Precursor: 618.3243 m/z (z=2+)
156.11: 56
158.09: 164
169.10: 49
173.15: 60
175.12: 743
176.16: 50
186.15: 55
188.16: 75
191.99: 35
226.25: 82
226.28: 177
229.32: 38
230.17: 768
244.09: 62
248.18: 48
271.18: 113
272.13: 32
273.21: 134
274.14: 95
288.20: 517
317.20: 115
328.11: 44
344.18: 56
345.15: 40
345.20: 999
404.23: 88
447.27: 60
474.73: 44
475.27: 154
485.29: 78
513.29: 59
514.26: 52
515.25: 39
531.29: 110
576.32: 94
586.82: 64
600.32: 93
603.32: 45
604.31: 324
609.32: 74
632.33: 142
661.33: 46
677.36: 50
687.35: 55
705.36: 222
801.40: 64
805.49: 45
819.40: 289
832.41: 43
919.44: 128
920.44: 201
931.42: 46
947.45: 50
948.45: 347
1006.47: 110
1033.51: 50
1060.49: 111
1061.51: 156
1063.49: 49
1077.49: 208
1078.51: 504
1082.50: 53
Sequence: (tmt)-SSAETNELR
How sure: very strong
Molecular formula: C47[13C]4H87N14[15N]O20
Calculated mass: 1234.6356 Da
Precursor error: -1.3 ppm
Intensity explained: 54%
Cleavages seen: 8 of 8
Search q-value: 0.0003
From protein: NEDD4-binding protein 1 (N4BP1, O75113)
Taxon: Homo sapiens
Precursor neutral mass: 1234.634 Da
Order taken from the database: none
Fragment matches:
  158.09 y1-NH3
  175.12 y1
  230.17 intact tag
  244.09 int NE
  271.18 y2-NH3
  288.20 y2
  317.20 b1
  404.23 b2
  447.27 a3
  475.27 b3
  514.26 y4-NH3
  531.29 y4
  576.32 a4
  604.31 b4
  609.32 prec-H2O^2+
  632.33 y5
  677.36 a5
  687.35 b5-H2O
  705.36 b5
  801.40 b6-H2O
  819.40 b6
  832.41 y7
  919.44 y8
  931.42 b7-NH3
  948.45 b7

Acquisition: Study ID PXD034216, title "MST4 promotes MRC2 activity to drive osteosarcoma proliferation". The analysed material came from Homo sapiens. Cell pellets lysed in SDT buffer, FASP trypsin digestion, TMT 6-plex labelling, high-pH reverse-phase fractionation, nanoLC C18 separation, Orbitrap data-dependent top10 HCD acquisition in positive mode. Experimental condition: strain: SaOS-2; material: osteosarcoma cells; tmt mix: MST4 overexpression and empty vector control, three replicates each. Proteolysis was carried out with trypsin. The measurements used Orbitrap Fusion as the mass spectrometer and HCD for fragmentation.